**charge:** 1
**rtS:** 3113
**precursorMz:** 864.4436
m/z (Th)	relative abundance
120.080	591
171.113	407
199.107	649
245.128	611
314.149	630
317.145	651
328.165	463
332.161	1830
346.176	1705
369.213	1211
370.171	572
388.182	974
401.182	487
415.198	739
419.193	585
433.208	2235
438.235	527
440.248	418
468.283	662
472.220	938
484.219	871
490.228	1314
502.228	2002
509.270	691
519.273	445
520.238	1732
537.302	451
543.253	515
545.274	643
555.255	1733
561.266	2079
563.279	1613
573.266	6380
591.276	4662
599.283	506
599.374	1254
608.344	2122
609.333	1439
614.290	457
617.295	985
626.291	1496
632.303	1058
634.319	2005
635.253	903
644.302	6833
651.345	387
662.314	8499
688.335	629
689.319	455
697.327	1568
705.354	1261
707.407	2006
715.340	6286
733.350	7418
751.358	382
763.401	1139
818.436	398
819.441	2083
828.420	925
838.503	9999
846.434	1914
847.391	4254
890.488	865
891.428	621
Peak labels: y6 at 519.273, y8 +PF at 763.401, b2 +TP at 199.107, b3 +F at 346.176, b4 +S at 433.208, b5 +S at 520.238, b6 +A at 591.276, b7 +A at 662.314, b8 +A at 733.350, b4-H2O at 415.198, b5-H2O at 502.228, b6-H2O at 573.266, b7-H2O at 644.302, b8-H2O at 715.340, a2 at 171.113, a6 at 563.279, a7 at 634.319, a8 at 705.354, parent-H2O at 846.434, int(PF) at 245.128, int(PFS-H2O) at 314.149, int(SSAA) at 317.145, int(PFS) at 332.161, int(PFSS) at 419.193, int(PFSSA) at 490.228, int(PFSSAA) at 561.266, imm(F) at 120.080
Putative peptide: TPFSSAAAL - very high, 99%
Formula: C39H61N9O13
Calculated mass: 863.4389 Da
Precursor error: -3.0 ppm
Explained intensity: 59%
Bond coverage: 8 of 8
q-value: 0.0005
Taxon: Homo sapiens
Measured neutral mass: 863.436 Da

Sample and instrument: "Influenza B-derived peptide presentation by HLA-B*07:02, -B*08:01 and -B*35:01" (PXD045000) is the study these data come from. Origin (species): Homo sapiens. Sample details: strain: C1R.B*07:02; material: B-lymphoblastoid cells; genotype: transfected with HLA-B*07:02; treatment: uninfected; extract: HLA class I peptides immunopurified with W6/32 antibody; fraction: pool 7. Digestion enzyme: none used. The mass spectrometer was Q Exactive.